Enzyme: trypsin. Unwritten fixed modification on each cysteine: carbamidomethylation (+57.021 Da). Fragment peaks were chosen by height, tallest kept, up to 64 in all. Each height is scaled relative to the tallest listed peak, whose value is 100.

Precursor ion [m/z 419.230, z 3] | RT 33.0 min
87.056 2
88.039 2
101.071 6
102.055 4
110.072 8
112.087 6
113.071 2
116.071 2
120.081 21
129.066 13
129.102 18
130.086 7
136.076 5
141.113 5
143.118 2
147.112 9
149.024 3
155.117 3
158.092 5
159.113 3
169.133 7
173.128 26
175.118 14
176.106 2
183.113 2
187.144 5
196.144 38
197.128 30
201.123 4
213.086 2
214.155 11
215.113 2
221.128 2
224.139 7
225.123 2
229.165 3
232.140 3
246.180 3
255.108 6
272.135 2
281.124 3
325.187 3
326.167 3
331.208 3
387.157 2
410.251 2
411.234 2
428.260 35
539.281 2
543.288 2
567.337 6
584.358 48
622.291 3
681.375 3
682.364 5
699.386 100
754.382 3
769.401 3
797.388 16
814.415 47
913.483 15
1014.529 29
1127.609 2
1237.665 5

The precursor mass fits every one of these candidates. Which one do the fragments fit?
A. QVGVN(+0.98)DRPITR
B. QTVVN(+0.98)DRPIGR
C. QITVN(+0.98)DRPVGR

C - QITVN(+0.98)DRPVGR.

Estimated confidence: 0.99
Annotated peaks:
  699.39 y6
  584.36 y5
  814.42 y7
  428.26 y4
  197.13 int PV
  1014.53 y9
  173.13 int TV-CO
  797.39 y7-NH3
  913.48 y8
  175.12 y1
  214.16 a2
  224.14 b2-H2O
  169.13 int PV-CO
  101.07 a1
  112.09 imm R-NH3
  567.34 y5-NH3
  158.09 y1-NH3
  682.36 y6-NH3
  201.12 int TV
  232.14 y2
  325.19 b3-H2O
  681.38 y6-H2O
  326.17 b3-NH3
  331.21 y3
  272.14 int DR
  225.12 b2-NH3
  411.23 y4-NH3
  539.28 b5-H2O
  88.04 imm D
  183.11 int TV-H2O
  410.25 y4-H2O
  1127.61 y10
  215.11 y2-NH3